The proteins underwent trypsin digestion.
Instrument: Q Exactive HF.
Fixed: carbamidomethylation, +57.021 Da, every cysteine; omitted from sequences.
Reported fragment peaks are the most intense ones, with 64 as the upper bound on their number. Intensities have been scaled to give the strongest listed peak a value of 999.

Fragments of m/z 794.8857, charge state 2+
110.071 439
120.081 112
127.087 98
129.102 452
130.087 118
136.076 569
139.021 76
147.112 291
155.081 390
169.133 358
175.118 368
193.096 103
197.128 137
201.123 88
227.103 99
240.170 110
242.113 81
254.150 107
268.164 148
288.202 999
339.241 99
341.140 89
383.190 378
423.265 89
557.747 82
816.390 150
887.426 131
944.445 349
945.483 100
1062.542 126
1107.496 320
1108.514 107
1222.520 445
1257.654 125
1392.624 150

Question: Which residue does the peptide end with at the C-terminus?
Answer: Arginine (R).

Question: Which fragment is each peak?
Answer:
127.087,PG-CO internal
136.076,Y immonium
155.081,PG internal
169.133,a2+
175.118,y1+
197.128,b2+
254.150,b3+
268.164,PGI internal
288.202,y2+
383.190,PGID internal
816.390,y6+
887.426,y7+
944.445,y8+
1107.496,y9+
1222.520,y10+
1392.624,y12+

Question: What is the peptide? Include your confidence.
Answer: VPGIDYGAYYSDIR
Confidence in the match: confident, 99%

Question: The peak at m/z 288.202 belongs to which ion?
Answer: For m/z 288.202, the assignment is y2+: the last 2 residues (IR), charge 1+.